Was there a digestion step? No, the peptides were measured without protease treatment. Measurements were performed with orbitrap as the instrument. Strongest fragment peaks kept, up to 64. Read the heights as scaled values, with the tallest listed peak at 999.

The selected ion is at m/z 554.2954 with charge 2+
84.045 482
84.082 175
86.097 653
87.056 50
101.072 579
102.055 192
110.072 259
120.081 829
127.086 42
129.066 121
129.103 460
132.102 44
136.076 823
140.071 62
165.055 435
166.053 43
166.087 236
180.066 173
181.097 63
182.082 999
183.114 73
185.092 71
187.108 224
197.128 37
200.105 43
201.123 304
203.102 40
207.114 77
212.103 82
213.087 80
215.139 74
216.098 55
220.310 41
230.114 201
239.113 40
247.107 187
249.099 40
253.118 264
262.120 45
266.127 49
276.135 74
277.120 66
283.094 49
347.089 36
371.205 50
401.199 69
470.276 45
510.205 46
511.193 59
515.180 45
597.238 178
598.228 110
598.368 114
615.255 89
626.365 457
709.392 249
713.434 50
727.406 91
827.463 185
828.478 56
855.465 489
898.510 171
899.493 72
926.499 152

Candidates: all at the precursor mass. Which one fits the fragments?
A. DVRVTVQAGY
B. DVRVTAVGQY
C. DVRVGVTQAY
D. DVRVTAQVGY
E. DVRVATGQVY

Answer: C
The b and y ions that match come to 4 for A, 4 for B, 8 for C, 4 for D and 4 for E.

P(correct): 99%
Annotation:
  182.082 y1
  136.076 immonium Y
  101.072 immonium Q
  855.465 b8
  84.045 immonium Q-NH3
  626.365 b6
  253.118 y2
  709.392 b7-H2O
  187.108 a2
  898.510 a9
  926.499 b9
  598.368 a6
  727.406 b7
  371.205 b3
  470.276 b4